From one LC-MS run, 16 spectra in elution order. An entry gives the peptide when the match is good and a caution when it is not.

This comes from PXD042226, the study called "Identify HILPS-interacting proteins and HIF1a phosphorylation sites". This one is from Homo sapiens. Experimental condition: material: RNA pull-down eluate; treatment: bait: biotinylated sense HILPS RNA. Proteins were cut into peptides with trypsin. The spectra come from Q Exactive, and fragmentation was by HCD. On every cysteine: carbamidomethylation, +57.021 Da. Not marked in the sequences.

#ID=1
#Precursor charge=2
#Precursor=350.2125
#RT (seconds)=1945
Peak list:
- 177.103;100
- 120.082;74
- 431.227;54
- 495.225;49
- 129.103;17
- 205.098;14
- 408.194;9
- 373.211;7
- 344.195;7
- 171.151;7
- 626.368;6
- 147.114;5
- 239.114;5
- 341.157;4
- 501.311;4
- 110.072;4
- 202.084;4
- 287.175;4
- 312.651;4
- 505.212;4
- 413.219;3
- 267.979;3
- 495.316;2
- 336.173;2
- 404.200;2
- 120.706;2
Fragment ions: -
Candidate peptides: not identified

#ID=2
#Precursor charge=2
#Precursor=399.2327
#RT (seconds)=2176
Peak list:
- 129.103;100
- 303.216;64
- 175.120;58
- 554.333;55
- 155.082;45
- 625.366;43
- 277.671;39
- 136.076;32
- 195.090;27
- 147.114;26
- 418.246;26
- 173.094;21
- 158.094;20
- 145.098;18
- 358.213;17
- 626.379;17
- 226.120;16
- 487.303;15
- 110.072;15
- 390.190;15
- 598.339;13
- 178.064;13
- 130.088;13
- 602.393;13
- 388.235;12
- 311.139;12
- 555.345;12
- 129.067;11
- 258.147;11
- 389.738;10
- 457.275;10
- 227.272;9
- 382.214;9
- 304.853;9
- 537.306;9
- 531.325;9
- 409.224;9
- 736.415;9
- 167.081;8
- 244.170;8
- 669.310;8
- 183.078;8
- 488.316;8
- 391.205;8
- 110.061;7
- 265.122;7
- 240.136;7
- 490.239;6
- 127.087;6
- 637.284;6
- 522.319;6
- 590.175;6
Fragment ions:
129.103,y1-H2O+
130.088,y1-NH3+
145.098,a2+
147.114,y1+
155.082,b2-H2O+
173.094,b2+
226.120,b3-H2O+
244.170,y2+
277.671,y6++
358.213,y4+
457.275,y5+
537.306,y6-NH3+
554.333,y6+
625.366,y7+
Candidate peptides:
1. ATAPVGGPK (95%)
Mods: none
Elemental formula: C35H60N10O11
Bond coverage: 6 of 8
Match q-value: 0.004
From protein: Aurora kinase A (AURKA, O14965)

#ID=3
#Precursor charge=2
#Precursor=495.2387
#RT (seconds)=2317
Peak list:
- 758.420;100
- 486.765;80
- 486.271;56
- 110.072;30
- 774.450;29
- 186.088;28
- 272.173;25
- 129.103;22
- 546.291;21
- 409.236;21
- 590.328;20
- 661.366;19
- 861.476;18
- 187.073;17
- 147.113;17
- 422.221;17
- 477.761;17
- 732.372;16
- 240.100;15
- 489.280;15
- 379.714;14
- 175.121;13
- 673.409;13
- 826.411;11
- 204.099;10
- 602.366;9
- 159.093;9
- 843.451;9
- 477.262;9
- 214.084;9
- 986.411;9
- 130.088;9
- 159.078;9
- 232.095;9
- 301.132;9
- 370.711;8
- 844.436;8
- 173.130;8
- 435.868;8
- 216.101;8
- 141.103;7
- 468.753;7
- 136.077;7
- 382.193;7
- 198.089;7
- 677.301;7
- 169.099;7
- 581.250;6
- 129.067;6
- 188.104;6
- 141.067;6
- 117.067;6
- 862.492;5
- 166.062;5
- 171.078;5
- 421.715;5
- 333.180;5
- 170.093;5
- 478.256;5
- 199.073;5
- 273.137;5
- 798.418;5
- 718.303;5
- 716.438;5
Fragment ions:
110.072,imm H
159.093,imm W
175.121,y1+
240.100,b2-H2O+
272.173,y2+
409.236,y3+
546.291,y4+
581.250,b4+
718.303,b5+
732.372,y5+
Candidate peptides:
1. [Acetyl]-SQWHHPR (99%)
Mods: acetylation on the N-terminus
Elemental formula: C44H60N16O11
Bond coverage: 5 of 6
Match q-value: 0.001
From protein: RNA/RNP complex-1-interacting phosphatase (DUSP11, O75319)

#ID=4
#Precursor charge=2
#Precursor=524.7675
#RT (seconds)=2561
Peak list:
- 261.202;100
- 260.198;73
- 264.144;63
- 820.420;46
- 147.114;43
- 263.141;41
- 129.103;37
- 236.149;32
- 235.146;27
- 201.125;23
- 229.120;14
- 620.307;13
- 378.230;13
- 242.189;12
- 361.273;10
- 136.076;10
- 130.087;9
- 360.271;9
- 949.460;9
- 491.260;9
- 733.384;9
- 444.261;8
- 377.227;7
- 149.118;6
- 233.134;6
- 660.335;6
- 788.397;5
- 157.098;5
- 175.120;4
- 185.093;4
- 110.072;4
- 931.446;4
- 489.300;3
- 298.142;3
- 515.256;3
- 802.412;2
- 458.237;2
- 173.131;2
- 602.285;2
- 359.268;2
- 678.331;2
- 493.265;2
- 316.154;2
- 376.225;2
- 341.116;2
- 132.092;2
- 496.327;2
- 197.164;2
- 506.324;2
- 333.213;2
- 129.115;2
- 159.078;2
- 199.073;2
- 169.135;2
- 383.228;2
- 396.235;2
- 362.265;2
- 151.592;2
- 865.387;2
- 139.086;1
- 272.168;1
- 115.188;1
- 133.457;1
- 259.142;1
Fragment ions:
129.115,imm R
175.120,y1+
201.125,a2+
229.120,b2+
259.142,y2-NH3+
298.142,b3-H2O+
316.154,b3+
491.260,y4+
602.285,y5-H2O+
620.307,y5+
733.384,y6+
802.412,y7-H2O+
820.420,y7+
931.446,y8-H2O+
949.460,y8+
Candidate peptides:
1. VESLESQTR (95%)
Mods: none
Elemental formula: C42H73N13O18
Bond coverage: 6 of 8
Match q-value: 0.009
From protein: C-Jun-amino-terminal kinase-interacting protein 4 (SPAG9, O60271)

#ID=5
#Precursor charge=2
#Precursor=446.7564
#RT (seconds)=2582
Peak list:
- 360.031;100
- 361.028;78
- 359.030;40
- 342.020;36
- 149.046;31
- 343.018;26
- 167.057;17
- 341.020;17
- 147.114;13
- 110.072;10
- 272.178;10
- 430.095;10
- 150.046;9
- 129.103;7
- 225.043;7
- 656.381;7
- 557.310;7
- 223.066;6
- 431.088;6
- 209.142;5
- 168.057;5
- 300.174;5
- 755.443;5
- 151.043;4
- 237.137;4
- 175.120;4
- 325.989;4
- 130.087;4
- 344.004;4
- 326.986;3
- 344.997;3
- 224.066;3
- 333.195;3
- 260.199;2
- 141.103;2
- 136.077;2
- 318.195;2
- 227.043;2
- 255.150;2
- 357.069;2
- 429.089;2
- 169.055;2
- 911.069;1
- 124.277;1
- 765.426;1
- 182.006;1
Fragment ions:
110.072,imm H
175.120,y1+
209.142,a2+
237.137,b2+
318.195,b3-H2O+
557.310,y5+
656.381,y6+
755.443,y7+
Candidate peptides:
1. HVVPGVER (75%)
2. anything else (25%)

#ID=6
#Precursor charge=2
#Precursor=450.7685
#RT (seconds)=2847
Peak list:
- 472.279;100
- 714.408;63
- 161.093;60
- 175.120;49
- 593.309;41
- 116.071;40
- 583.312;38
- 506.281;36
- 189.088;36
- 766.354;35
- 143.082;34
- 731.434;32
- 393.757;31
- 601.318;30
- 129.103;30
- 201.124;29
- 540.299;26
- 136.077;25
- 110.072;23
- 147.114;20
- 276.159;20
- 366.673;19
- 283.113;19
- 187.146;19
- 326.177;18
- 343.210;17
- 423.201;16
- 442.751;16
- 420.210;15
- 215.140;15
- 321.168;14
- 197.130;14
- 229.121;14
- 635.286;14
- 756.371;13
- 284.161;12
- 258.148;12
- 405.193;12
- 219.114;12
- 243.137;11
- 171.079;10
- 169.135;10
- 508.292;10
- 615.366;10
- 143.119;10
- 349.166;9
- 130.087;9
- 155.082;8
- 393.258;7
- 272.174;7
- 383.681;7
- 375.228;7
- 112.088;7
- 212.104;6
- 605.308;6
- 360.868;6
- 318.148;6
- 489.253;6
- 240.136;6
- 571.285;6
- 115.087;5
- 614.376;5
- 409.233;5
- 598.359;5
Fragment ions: -
Candidate peptides: none found

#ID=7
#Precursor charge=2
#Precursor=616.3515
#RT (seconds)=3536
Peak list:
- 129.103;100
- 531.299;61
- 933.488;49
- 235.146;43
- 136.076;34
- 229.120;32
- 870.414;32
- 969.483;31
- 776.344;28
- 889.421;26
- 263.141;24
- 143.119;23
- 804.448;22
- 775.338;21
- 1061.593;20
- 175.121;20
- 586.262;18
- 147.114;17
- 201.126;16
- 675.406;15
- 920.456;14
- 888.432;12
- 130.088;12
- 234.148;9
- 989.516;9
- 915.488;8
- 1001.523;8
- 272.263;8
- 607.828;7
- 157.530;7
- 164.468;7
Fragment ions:
129.103,y1-H2O+
130.088,y1-NH3+
143.119,a2+
147.114,y1+
234.148,y2+
531.299,y9++
607.828,p-NH3++
675.406,y6+
804.448,y7+
915.488,y8-H2O+
933.488,y8+
1061.593,y9+
Candidate peptides:
1. GIKEEVQLTSK (98%)
Mods: none
Elemental formula: C53H94N14O19
Bond coverage: 6 of 10
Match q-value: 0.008
From protein: Stalled ribosome sensor GCN1 (GCN1, Q92616)

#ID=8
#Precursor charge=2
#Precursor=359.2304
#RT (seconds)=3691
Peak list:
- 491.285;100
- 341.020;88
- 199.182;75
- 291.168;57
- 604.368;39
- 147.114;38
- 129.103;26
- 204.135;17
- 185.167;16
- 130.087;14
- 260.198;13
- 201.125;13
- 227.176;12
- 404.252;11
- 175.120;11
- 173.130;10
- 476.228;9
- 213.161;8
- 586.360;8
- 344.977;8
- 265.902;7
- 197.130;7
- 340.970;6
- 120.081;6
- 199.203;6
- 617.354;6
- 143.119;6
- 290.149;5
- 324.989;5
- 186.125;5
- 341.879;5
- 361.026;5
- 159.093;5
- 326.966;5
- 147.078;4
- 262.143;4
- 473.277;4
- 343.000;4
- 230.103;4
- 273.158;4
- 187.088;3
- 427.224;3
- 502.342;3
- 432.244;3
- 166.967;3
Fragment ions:
129.103,y1-H2O+
130.087,y1-NH3+
147.114,y1+
173.130,internal LS-CO
186.125,y2-H2O+
199.182,a2+
201.125,internal LS
204.135,y2+
227.176,b2+
273.158,y3-H2O+
291.168,y3+
404.252,y4+
473.277,y5-H2O+
491.285,y5+
586.360,y6-H2O+
604.368,y6+
Candidate peptides:
1. LLSLSGK (70%)
2. LLSISGK (25%)
The sequence fits with Ile and with Leu.

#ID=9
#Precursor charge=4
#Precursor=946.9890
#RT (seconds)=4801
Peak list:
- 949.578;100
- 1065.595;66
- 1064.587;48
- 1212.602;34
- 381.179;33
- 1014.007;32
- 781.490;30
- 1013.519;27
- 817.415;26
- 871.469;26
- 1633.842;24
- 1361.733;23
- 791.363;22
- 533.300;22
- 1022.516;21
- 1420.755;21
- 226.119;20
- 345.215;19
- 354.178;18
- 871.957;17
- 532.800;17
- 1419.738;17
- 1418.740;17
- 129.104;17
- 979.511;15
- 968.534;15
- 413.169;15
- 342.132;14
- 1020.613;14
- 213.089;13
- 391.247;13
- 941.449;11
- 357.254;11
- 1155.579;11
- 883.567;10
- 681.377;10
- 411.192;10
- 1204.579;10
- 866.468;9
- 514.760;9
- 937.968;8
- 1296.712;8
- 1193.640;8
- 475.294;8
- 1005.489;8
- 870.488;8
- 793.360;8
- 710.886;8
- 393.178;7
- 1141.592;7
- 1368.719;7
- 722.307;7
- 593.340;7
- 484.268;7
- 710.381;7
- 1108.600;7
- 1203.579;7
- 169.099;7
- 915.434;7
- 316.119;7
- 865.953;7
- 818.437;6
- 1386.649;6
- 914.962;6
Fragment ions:
129.104,y1-H2O+
169.099,internal PA
213.089,internal DP
226.119,internal QP
316.119,internal DEA
342.132,internal PDE
357.254,y3+
381.179,internal PPAD
391.247,y7++
411.192,internal PPES
413.169,internal PDEA
475.294,y9++
514.760,b11++
681.377,y13++
781.490,y7+
817.415,b16++
865.953,b17++
871.469,y17++
914.962,y18++
915.434,b10+
949.578,y9+
979.511,y19++
1013.519,b20-H2O++
1014.007,b20-NH3++
1020.613,y10+
1022.516,b20++
1141.592,b12+
1203.579,b24-H2O++
1212.602,b24++
1361.733,y13+
1368.719,b14+
1633.842,b16+
Candidate peptides:
1. NAHGHAQAGALLQVHQPPESPPADPDEAPAPVVEPLK (90%)
Mods: none
Elemental formula: C167H258N48O53
Bond coverage: 14 of 36
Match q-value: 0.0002
From protein: Obscurin-like protein 1 (OBSL1, O75147)

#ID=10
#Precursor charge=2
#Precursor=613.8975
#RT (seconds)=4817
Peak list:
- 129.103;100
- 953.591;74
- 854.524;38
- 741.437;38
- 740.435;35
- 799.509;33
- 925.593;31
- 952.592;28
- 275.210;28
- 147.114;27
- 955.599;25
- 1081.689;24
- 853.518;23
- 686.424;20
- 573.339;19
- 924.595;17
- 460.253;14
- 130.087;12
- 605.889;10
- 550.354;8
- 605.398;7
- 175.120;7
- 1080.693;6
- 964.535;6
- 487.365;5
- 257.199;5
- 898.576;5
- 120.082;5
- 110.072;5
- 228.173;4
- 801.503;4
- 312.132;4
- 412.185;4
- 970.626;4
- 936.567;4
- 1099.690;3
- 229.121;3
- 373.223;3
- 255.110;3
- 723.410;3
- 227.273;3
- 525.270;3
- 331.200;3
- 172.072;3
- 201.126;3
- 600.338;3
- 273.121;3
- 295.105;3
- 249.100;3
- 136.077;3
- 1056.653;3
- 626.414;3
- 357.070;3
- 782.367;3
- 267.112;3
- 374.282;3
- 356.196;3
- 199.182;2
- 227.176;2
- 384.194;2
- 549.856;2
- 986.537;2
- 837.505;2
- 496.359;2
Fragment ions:
129.103,y1-H2O+
130.087,y1-NH3+
147.114,y1+
257.199,y2-H2O+
275.210,y2+
374.282,y3+
487.365,y4+
496.359,b4+
723.410,b6-NH3+
740.435,b6+
853.518,b7+
924.595,a8+
952.592,b8+
1080.693,b9+
Candidate peptides:
1. RLLLEDLVKK (99%)
Mods: none
Elemental formula: C56H103N15O15
Bond coverage: 5 of 9
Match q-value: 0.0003
From protein: Acetyl-CoA carboxylase 1 (ACACA, Q13085)
Probably mixed in: NGTGVLILSPTR (2+, m/z 614.36): b2+ 172.072, y1+ 175.120, b3+ 273.121, y3+ 373.223, y4+ 460.253, y5+ 573.339, y6+ 686.424, y7+ 799.509, y8+ 898.576, y9+ 955.599, y10+ 1056.653

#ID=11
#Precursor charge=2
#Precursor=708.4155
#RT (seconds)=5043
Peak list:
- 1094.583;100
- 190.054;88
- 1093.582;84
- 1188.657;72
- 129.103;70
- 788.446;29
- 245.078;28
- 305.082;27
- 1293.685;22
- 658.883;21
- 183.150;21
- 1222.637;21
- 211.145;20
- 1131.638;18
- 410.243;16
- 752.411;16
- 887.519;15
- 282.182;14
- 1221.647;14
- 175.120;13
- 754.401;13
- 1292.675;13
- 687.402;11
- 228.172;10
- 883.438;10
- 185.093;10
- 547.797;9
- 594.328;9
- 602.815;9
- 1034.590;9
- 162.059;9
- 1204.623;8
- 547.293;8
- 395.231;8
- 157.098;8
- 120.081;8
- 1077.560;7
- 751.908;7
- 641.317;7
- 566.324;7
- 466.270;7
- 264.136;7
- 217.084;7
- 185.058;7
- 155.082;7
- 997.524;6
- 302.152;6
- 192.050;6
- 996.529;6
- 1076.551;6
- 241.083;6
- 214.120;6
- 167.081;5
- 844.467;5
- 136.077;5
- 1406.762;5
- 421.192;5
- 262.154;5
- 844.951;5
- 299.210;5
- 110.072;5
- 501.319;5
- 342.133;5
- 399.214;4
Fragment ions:
120.081,imm F
175.120,y1+
211.145,b2-NH3+
228.172,b2+
302.152,internal GPF
501.319,y4+
566.324,y9++
658.883,y11++
687.402,y5+
788.446,y6+
887.519,y7+
1034.590,y8+
1131.638,y9+
1188.657,y10+
Candidate peptides:
1. VKGPFVTWQVVR (99%)
Mods: none
Elemental formula: C68H106N18O15
Bond coverage: 9 of 11
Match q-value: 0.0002
From protein: General transcription factor 3C polypeptide 1 (GTF3C1, Q12789)

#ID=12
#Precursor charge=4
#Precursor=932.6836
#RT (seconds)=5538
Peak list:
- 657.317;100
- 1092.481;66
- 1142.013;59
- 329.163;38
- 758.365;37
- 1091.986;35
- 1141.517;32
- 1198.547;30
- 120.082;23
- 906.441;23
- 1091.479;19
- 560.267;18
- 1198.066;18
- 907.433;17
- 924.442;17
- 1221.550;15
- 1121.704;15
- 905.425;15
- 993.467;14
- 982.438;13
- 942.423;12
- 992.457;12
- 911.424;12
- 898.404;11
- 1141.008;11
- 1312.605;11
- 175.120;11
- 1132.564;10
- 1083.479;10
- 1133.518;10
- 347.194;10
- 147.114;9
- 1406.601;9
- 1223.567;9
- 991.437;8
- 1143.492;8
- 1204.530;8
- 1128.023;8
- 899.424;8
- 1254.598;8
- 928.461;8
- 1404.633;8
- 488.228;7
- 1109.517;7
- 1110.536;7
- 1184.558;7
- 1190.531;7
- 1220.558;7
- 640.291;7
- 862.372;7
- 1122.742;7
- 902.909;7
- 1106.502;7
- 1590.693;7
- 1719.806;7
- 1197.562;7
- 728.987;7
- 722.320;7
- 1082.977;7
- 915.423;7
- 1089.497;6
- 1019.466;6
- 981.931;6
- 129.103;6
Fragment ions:
120.082,imm F
175.120,y1+
329.163,y5++
488.228,y8-NH3++
560.267,y4+
640.291,y5-NH3+
657.317,y5+
758.365,y6+
905.425,y7+
924.442,y16++
981.931,b18-NH3++
982.438,b18-NH3++ M+1
992.457,y8+
993.467,y8+ M+1
1082.977,b20-NH3++
1083.479,b20-NH3++ M+1
1089.497,y9-NH3+
1091.479,b20++
1091.986,b20++ M+1
1092.481,b20++ M+2
1106.502,y9+
1141.008,b21++
1197.562,b22++
1198.066,b22++ M+1
1204.530,y10-NH3+
1221.550,y10+
Candidate peptides:
1. MSFSSNLNHYGM[Oxidation]THVASVSDVLLDNSFTPPCQR (60%)
2. M[Oxidation]SFSSNLNHYGMTHVASVSDVLLDNSFTPPCQR (30%)
The peaks do not settle the modification site.
From protein: Acetyl-CoA carboxylase 1 (ACACA, Q13085)

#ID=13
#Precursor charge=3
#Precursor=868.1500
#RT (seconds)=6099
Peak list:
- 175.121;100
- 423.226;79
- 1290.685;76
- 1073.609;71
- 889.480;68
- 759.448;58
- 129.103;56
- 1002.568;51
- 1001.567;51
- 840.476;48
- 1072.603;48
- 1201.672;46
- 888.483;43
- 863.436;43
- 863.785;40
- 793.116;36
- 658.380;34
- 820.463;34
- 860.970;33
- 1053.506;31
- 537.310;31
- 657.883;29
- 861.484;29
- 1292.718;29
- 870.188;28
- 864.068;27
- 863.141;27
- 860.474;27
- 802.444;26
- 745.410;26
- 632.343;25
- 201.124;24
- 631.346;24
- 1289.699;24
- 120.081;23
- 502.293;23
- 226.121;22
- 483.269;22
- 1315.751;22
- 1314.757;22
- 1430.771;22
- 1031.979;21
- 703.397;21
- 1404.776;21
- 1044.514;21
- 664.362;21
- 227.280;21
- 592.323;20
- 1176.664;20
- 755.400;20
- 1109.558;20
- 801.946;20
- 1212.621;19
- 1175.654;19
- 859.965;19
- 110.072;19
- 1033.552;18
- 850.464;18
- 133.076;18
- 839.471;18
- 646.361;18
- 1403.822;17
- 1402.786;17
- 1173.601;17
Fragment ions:
175.121,y1+
201.124,a2+
226.121,internal PGA
423.226,internal PPLD
502.293,y4+
592.323,y10-NH3++
631.346,y5+
759.448,y6+
850.464,b9-NH3+
859.965,y15-NH3++
860.474,y15-NH3++ M+1
860.970,y15-NH3++ M+2
888.483,y7+
1001.567,y8+
1002.568,y8+ M+1
1072.603,y9+
1289.699,b13+
1402.786,b14+
Candidate peptides:
1. VEGRPGASLPPLDLQALEKELVDR (90%)
Mods: none
Elemental formula: C114H192N32O37
Bond coverage: 9 of 23
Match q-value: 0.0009
From protein: Pyruvate carboxylase, mitochondrial (PC, P11498)

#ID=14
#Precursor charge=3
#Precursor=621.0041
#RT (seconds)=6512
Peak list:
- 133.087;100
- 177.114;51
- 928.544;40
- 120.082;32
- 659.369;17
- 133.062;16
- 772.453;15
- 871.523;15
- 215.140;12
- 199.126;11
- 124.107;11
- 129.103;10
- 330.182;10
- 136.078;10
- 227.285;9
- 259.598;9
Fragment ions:
120.082,imm F
215.140,b2+
659.369,y5+
772.453,y6+
871.523,y7+
928.544,y8+
Candidate peptides:
1. LTEFEEAIGVIFTHVR (90%)
Mods: none
Elemental formula: C86H133N21O25
Bond coverage: 5 of 15
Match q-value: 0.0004
From protein: Ribonuclease 3 (DROSHA, Q9NRR4)

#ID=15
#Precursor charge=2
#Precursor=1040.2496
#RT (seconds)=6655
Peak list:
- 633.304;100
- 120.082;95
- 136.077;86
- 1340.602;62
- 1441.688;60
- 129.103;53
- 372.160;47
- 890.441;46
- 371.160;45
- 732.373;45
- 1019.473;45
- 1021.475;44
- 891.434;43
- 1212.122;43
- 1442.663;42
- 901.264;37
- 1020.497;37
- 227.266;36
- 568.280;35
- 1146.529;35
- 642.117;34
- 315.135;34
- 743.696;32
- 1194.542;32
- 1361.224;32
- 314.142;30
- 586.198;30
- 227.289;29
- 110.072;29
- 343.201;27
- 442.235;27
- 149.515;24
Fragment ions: -
Candidate peptides: unassigned

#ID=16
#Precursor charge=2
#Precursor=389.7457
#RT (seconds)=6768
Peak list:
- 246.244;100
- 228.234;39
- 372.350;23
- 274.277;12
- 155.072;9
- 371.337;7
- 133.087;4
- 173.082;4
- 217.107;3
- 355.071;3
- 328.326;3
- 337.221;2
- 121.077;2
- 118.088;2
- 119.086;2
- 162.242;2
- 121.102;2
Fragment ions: -
Candidate peptides: no peptide assigned